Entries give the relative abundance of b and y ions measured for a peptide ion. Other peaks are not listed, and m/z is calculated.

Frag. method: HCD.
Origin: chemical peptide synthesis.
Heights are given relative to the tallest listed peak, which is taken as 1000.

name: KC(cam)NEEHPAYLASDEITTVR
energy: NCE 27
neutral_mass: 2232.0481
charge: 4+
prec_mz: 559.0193
mzs: [175.12, 238.65, 274.19, 295.19, 375.24, 476.28, 483.71, 565.24, 589.37, 620.28, 621.78, 657.30, 700.82, 718.41, 758.33, 798.32, 822.85, 833.44, 879.39, 920.47, 966.41, 1129.47]
intensities: [110, 50, 70, 40, 230, 1000, 50, 290, 240, 50, 300, 290, 80, 80, 360, 90, 500, 40, 40, 20, 10, 20]
annotation: ["y1", "y4 2+", "y2", "y5 2+", "y3", "y4", "b8 2+", "b9 2+", "y5", "b16 3+", "b10 2+", "b11 2+", "b12 2+", "y6", "b13 2+", "b6", "b14 2+", "y7", "b15 2+", "y8", "b8", "b9"]

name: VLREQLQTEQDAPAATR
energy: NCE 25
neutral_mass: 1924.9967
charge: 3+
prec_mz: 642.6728
mzs: [175.12, 213.16, 258.15, 276.17, 293.67, 313.68, 347.20, 369.26, 370.23, 415.21, 418.24, 434.26, 479.73, 484.78, 498.30, 515.29, 530.26, 549.30, 586.33, 594.29, 613.33, 626.36, 650.83, 670.84, 701.36, 706.36, 739.45, 829.42, 857.43, 867.50, 913.97, 958.46, 968.55, 1059.51, 1097.59, 1340.68, 1411.72]
intensities: [30, 30, 280, 60, 50, 10, 50, 40, 50, 90, 60, 130, 20, 120, 20, 1000, 60, 120, 340, 30, 70, 140, 10, 190, 500, 70, 260, 500, 50, 350, 10, 120, 110, 160, 160, 20, 50]
annotation: ["y1", "b2", "y5 2+", "y2", "y6 2+", "b5 2+", "y3", "b3", "b6 2+", "y8 2+", "y4", "b7 2+", "y9 2+", "b8 2+", "b4", "y5", "y10 2+", "b9 2+", "y6", "y11 2+", "b10 2+", "b5", "y12 2+", "b11 2+", "y7", "b12 2+", "b6", "y8", "y15 2+", "b7", "y16 2+", "y9", "b8", "y10", "b9", "b11", "b12"]

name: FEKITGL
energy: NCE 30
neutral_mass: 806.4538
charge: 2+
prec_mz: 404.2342
mzs: [132.10, 189.12, 277.12, 290.17, 338.69, 403.26, 405.21, 518.30, 531.35, 619.34, 660.39, 676.37]
intensities: [500, 440, 240, 200, 40, 90, 90, 160, 1000, 120, 820, 250]
annotation: ["y1", "y2", "b2", "y3", "b6 2+", "y4", "b3", "b4", "y5", "b5", "y6", "b6"]